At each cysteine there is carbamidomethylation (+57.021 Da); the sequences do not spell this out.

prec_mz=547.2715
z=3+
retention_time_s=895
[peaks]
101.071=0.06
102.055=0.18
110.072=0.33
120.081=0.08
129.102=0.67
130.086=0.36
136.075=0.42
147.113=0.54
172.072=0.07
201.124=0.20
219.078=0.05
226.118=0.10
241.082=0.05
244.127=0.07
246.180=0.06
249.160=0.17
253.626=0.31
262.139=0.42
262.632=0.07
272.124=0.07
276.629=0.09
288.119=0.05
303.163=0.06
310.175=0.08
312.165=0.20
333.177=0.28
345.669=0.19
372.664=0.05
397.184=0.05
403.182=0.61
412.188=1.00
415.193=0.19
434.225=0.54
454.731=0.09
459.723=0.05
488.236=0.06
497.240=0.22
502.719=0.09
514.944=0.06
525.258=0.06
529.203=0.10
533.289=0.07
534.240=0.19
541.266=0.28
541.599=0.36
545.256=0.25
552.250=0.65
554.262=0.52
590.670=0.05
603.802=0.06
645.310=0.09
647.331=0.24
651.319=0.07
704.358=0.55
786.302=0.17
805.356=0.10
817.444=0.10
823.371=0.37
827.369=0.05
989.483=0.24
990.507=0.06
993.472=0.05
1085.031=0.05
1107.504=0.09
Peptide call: EERHVGDLGNVTADK
ID confidence: firm, 99%
Other contenders: -
Modified residues: none; Elemental formula: C67H110N22O26; Calculated mass: 1638.7962 Da; Matched intensity: 81%; Bonds covered: 11 of 14; From protein: Superoxide dismutase [Cu-Zn] (SOD1, P00441); Location: 78-92; Protein's organism: Homo sapiens; Neutral mass: 1638.793 Da; Order taken from the database: E1-R3, G6-D7
Matched peaks: [(147.11, "y1"), (262.14, "y2"), (333.18, "y3"), (434.23, "y4"), (533.29, "y5"), (647.33, "y6"), (704.36, "y7"), (817.44, "y8"), (989.48, "y10"), (415.19, "b3"), (552.25, "b4"), (276.63, "b4^2"), (651.32, "b5"), (823.37, "b7"), (412.19, "b7^2"), (993.47, "b9"), (497.24, "b9^2"), (1107.50, "b10"), (554.26, "b10^2"), (603.80, "b11^2"), (129.10, "y1-18"), (130.09, "y1-17"), (244.13, "y2-18"), (241.08, "b2-18"), (397.18, "b3-18"), (534.24, "b4-18"), (345.67, "b6-18^2"), (805.36, "b7-18"), (403.18, "b7-18^2"), (459.72, "b8-18^2"), (488.24, "b9-18^2"), (545.26, "b10-18^2"), (645.31, "b12-18^2"), (102.06, "a1"), (541.27, "precursor-18^3"), (541.60, "precursor-17^3"), (172.07, "int GN"), (201.12, "int VT"), (272.12, "int VGD"), (288.12, "int TAD"), (110.07, "imm(H)")]

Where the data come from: The sample was sourced from Homo sapiens. Sample details: method: Q Exactive, LC-MS/MS. Fragmentation method: HCD.